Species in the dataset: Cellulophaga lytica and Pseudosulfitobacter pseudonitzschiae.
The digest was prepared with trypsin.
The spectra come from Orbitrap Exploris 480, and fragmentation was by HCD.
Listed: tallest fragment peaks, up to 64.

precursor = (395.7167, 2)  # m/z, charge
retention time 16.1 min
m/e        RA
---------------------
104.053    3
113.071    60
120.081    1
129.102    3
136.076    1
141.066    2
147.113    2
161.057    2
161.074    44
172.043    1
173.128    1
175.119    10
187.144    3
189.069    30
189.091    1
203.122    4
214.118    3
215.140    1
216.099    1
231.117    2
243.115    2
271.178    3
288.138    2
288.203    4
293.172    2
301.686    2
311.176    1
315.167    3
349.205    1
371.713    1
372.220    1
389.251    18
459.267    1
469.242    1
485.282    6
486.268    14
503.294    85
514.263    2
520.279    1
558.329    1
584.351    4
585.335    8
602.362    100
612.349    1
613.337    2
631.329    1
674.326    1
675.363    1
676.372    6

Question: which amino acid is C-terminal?
Arginine, R.

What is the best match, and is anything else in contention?
GMVNTLR (confidence 0.99)

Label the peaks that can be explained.
y1 = 175.12; y2 = 288.20; y3 = 389.25; y4 = 503.29; y5 = 602.36; y5^2+ = 301.69; b2 = 189.07; b3 = 288.14; y2-17 = 271.18; y3-17 = 372.22; y4-18 = 485.28; y4-17 = 486.27; y5-18 = 584.35; y5-17 = 585.34; y5-17^2+ = 293.17; a2 = 161.07; int. TL-28 = 187.14; int. MV-28 = 203.12; int. VN = 214.12; int. TL = 215.14; int. NT = 216.10; int. MV = 231.12; int. VNT = 315.17; imm M = 104.05

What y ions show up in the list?
y1, y2, y3, y4 and y5.

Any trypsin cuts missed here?
It has none.